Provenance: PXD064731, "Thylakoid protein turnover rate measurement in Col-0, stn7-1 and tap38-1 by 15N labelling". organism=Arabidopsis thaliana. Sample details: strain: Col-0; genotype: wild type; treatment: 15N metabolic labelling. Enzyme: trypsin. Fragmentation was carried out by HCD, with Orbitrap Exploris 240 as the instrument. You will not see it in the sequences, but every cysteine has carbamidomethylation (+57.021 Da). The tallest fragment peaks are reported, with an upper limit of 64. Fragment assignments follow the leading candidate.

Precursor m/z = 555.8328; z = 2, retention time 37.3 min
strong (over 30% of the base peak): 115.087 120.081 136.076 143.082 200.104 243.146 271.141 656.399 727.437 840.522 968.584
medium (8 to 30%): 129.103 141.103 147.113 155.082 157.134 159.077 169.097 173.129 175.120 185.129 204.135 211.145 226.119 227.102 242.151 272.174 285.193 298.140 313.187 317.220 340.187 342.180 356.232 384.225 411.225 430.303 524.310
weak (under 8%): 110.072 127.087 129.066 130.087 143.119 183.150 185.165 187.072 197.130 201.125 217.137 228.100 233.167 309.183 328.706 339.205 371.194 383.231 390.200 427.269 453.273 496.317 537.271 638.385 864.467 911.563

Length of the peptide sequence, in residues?
Residue count: 12.

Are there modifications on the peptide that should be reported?
No, none.

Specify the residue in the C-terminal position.
It is lysine (K).

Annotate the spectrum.
a2 at 115.087; int. AG at 129.066; y1-H2O at 129.103; y1-NH3 at 130.087; int. AP-CO at 141.103; b2 at 143.082; y1 at 147.113; int. AI-CO at 157.134; int. AP at 169.097; int. AI at 185.129; b3 at 200.104; y2 at 204.135; int. PE at 227.102; int. GAI at 242.151; a4 at 243.146; b4 at 271.141; int. APE at 298.140; int. AGAI at 313.187; y3 at 317.220; y6(2+) at 328.706; int. PEI at 340.187; a5 at 356.232; b5 at 384.225; int. IAPE at 411.225; y4 at 430.303; int. PEIL at 453.273; y6-H2O at 638.385; y6 at 656.399; y7 at 727.437; y8 at 840.522; y9 at 911.563; y10 at 968.584

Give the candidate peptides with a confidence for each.
1. AAGAIAPEILGK (confidence 99%)